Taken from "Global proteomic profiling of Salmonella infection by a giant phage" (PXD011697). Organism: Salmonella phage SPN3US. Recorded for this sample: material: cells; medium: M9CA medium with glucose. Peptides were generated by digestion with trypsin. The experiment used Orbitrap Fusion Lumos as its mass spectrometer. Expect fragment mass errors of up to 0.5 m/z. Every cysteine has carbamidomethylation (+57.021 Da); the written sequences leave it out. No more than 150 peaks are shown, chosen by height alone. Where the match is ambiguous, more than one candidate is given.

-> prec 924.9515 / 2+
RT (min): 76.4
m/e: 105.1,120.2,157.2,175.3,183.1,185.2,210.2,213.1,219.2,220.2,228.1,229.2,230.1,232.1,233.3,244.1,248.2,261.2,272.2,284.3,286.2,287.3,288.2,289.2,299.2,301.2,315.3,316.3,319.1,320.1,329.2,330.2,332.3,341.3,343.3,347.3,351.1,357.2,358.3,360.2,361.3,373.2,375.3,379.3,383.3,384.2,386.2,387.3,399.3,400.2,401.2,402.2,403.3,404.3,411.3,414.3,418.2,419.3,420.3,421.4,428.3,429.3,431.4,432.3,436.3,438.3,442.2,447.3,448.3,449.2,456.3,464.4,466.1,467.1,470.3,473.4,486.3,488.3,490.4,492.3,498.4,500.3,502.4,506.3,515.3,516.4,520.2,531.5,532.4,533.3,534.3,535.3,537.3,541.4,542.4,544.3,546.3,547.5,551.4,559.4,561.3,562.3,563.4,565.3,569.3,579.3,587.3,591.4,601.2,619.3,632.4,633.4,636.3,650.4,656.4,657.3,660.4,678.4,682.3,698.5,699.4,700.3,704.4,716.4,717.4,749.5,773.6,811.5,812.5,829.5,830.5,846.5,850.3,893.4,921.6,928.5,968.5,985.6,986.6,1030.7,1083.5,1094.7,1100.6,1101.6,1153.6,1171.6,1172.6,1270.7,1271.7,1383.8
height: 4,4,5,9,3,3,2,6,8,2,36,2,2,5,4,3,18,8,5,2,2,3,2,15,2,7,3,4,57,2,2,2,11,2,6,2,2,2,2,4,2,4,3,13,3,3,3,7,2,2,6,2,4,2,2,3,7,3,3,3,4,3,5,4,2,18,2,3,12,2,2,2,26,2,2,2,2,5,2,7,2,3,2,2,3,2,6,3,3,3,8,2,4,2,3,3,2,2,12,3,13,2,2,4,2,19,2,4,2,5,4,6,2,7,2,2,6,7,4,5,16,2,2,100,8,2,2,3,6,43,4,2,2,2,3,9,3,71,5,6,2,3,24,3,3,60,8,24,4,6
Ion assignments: 120.2: immonium F, 157.2: y1-H2O, 175.3: y1, 230.1: b2-H2O, 248.2: b2, 272.2: y2-NH3, 289.2: y2, 301.2: b3-H2O, 319.1: b3, 401.2: y3-NH3, 402.2: y3-NH3 13C, 418.2: y3, 419.3: y3 13C, 438.3: a4, 448.3: b4-H2O, 449.2: b4-H2O 13C, 466.1: b4, 467.1: b4 13C, 515.3: y4-NH3, 551.4: a5, 561.3: b5-H2O, 562.3: b5-H2O 13C, 579.3: b5, 619.3: y5, 650.4: a6, 660.4: b6-H2O, 678.4: b6, 699.4: y6-NH3, 700.3: y6-NH3 13C, 716.4: y6, 717.4: y6 13C, 749.5: b7, 811.5: y7-H2O, 829.5: y7, 830.5: y7 13C, 921.6: b9, 928.5: y8, 968.5: y9-NH3, 985.6: y9, 986.6: y9 13C, 1100.6: y10, 1101.6: y10 13C, 1153.6: y11-H2O, 1171.6: y11, 1172.6: y11 13C, 1270.7: y12, 1271.7: y12 13C, 1383.8: y13
Top hit: SCAFLVADGVLPSNENR
Certainty: very high, 99%
Formula: C78H125N23O27S
Calculated monoisotopic mass: 1847.8836 Da
Mass error: +2.6 ppm
Bonds covered: 14 of 16
Order not shown by the fragments: S1-C2, S13-N14